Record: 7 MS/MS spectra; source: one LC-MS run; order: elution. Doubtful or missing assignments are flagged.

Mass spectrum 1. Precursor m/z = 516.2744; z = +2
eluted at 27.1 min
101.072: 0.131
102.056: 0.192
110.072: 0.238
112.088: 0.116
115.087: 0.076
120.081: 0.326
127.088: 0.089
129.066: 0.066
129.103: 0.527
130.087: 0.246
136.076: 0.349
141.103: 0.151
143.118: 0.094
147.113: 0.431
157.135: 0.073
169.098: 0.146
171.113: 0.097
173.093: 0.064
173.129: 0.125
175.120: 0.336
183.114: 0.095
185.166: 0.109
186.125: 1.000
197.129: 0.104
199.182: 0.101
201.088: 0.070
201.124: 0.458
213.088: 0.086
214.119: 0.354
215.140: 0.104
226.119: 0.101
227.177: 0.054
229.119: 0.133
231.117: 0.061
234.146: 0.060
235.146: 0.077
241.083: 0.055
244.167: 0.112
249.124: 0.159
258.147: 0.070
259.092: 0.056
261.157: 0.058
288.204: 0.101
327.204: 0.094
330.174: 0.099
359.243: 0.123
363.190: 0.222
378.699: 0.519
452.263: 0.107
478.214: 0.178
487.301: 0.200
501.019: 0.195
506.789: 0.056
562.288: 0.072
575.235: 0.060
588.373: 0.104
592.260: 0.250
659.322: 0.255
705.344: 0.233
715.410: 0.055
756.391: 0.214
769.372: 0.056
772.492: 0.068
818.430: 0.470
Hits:
#1 NVLLNN[Deamidated]SEK (prob. 95%)
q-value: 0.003
Assignments:
186.125: a2
129.103: y1-18
818.430: y7
147.113: y1
214.119: b2
592.260: y5
130.087: y1-17
705.344: y6
363.190: y3
756.391: b7
102.056: immonium E
478.214: y4
327.204: b3
258.147: y2-18
575.235: y5-17

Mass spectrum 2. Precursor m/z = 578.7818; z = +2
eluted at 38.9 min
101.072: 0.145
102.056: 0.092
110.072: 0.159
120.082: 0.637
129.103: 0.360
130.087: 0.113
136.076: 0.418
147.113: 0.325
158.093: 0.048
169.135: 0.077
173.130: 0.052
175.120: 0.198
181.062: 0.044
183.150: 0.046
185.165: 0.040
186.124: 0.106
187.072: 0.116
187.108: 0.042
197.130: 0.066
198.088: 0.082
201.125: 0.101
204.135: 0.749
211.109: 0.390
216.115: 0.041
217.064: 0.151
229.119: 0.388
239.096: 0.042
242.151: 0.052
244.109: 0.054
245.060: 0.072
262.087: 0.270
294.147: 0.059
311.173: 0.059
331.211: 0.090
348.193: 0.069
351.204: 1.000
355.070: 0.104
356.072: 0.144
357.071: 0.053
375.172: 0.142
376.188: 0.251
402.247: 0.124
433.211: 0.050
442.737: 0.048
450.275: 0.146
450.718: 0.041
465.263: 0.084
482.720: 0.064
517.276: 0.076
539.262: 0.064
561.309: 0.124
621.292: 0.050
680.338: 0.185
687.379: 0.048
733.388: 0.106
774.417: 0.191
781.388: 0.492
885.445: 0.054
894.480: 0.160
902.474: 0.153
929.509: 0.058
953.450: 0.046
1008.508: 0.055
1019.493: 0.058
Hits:
#1 M[Oxidation]NITYDNLR isolated at M+1 (prob. 99%)
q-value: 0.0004
Assignments:
781.388: y6
136.076: immonium Y
262.087: b2
175.120: y1
680.338: y5
894.480: y7
375.172: b3
402.247: y3
198.088: b2-64
517.276: y4
245.060: b2-17
311.173: b3-64
1008.508: y8
158.093: y1-17

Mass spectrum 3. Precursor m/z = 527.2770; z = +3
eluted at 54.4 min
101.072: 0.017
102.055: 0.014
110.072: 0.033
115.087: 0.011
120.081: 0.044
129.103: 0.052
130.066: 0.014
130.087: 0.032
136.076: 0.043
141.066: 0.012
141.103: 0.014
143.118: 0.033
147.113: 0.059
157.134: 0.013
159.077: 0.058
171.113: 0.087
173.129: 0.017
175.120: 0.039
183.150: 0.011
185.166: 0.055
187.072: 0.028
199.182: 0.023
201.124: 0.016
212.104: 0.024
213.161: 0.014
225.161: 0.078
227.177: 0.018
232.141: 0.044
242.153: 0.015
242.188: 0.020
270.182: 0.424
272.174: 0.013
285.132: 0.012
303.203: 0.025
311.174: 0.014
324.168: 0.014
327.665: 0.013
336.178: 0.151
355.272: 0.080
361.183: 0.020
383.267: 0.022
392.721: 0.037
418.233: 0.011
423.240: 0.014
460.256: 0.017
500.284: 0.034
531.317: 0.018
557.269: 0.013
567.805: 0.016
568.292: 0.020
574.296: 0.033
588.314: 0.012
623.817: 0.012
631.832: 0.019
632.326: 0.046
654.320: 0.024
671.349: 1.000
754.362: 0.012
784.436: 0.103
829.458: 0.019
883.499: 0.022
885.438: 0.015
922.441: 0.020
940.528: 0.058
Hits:
#1 N[Deamidated]ALQQENHIIDGVK (prob. 70%)
Assignments:
147.113: y1
159.077: a2
129.103: y1-18
632.326: y11-17^2
110.072: immonium H
130.087: y1-17
187.072: b2
303.203: y3
568.292: y10-17^2
631.832: y11-18^2
531.317: y5
101.072: immonium Q
567.805: y10-18^2
102.055: immonium E
418.233: y4

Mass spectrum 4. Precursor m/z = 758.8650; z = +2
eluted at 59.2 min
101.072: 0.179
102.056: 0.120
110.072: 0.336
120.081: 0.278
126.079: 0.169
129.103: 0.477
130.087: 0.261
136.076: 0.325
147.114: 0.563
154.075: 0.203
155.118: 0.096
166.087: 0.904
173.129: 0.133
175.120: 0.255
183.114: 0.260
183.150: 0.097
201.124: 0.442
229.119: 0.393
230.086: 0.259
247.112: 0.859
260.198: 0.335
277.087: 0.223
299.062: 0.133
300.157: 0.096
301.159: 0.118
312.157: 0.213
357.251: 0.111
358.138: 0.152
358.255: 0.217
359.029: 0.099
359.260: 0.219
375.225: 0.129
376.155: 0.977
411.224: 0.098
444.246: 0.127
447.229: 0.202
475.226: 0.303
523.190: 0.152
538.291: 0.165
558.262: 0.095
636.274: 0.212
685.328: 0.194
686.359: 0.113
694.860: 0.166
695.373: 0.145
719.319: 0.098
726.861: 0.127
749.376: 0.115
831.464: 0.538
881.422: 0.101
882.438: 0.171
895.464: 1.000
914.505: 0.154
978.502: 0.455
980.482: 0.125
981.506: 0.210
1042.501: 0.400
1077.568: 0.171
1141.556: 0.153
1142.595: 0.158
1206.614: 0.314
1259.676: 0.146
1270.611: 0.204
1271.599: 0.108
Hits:
#1 VM[Oxidation]EVMPLM[Dioxidation]YDLK (prob. 65%)
#2 VM[Oxidation]EVM[Dioxidation]PLMYDLK (prob. 25%)
Assignments (top candidate):
376.155: b3
247.112: b2
147.114: y1
129.103: y1-18
1042.501: y8
260.198: y2
136.076: immonium Y
475.226: b4
130.087: y1-17
183.114: b2-64
312.157: b3-64
1270.611: y10
447.229: y7-18^2
538.291: y4
375.225: y3
726.861: precursor-64^2
102.056: immonium E
411.224: b4-64

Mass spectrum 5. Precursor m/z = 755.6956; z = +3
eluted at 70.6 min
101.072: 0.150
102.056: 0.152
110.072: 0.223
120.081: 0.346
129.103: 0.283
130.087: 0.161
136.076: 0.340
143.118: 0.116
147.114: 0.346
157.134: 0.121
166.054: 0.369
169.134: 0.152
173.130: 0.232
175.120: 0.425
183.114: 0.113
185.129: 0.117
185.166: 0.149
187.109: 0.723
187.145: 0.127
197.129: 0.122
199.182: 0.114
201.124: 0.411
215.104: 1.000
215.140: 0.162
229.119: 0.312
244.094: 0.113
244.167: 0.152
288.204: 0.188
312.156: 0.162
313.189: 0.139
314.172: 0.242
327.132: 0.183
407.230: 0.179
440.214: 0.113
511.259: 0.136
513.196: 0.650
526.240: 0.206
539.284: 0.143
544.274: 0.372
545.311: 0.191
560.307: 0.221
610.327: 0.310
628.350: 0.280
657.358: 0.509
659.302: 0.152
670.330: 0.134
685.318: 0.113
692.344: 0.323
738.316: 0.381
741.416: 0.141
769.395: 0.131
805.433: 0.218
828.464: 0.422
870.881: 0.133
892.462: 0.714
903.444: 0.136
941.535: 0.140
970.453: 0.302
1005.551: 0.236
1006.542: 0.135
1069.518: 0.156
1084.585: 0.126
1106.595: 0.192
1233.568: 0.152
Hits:
#1 DVVEN[Deamidated]GETADQTLSLM[Oxidation]EQLR (prob. 80%)
#2 DVVENGETADQTLSLM[Oxidation]EQLR isolated at M+1 (prob. 5%)
Assignments (top candidate):
215.104: b2
187.109: a2
892.462: y7
175.120: y1
828.464: y7-64
692.344: y5
628.350: y5-64
314.172: b3
1005.551: y8
805.433: y6
1106.595: y9
545.311: y4
288.204: y2
102.056: immonium E
101.072: immonium Q

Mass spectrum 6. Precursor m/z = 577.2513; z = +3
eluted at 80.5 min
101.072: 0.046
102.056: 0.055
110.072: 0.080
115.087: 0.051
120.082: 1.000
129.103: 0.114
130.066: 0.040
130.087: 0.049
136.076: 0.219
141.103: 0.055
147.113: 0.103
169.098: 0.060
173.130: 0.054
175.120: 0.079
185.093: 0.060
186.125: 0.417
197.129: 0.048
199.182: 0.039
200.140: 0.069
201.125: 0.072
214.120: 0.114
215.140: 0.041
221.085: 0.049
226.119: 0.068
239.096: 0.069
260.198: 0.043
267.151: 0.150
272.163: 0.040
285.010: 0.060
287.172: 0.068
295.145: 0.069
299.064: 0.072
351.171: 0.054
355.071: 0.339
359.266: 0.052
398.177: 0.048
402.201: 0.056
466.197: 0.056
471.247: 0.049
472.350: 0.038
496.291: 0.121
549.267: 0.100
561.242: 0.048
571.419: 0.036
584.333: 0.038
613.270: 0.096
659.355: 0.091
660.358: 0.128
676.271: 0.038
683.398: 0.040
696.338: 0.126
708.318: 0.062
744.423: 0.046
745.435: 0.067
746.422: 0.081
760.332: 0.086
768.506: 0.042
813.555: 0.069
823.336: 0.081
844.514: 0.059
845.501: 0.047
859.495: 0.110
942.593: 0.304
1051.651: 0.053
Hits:
#1 DPPHNN[Deamidated]FFFFDGM[Oxidation]K (prob. 85%)
#2 DPPHN[Deamidated]NFFFFDGM[Oxidation]K (prob. 10%)
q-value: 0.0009
Assignments (top candidate):
120.082: immonium F
696.338: y6-64
129.103: y1-18
147.113: y1
549.267: y5-64
613.270: y5
760.332: y6
823.336: b7
110.072: immonium H
287.172: y3-64
185.093: a2
402.201: y4-64
466.197: y4
351.171: y3
130.087: y1-17
561.242: b5
676.271: b6

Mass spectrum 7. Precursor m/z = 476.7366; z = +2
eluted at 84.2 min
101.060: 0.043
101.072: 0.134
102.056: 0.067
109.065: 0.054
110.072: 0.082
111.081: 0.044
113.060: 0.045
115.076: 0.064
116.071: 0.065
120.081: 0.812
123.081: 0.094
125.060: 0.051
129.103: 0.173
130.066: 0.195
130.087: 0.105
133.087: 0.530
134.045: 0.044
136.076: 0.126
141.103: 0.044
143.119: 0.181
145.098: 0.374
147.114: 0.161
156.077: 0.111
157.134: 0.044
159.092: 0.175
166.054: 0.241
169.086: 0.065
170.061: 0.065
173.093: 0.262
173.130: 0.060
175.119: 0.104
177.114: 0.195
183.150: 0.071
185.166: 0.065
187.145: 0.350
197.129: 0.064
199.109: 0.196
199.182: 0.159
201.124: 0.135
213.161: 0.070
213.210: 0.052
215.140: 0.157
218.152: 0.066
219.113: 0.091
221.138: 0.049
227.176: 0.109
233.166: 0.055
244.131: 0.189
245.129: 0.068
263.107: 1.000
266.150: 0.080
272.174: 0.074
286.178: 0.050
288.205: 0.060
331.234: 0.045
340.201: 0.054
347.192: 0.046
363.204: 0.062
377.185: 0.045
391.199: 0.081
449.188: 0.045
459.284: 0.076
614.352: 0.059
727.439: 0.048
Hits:
#1 TAAFIWPM[Oxidation] (prob. 99%)
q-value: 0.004
Assignments:
263.107: y2
120.081: immonium F
145.098: a2
173.093: b2
166.054: y1
199.109: y2-64
244.131: b3
159.092: immonium W
391.199: b4
102.056: y1-64
363.204: a4
449.188: y3

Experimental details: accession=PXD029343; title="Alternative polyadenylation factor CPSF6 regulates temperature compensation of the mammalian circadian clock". organism=Homo sapiens. The sample: strain: U-2 OS; material: cells. Proteolysis: trypsin. Precursors were fragmented using HCD; instrument: Q Exactive HF.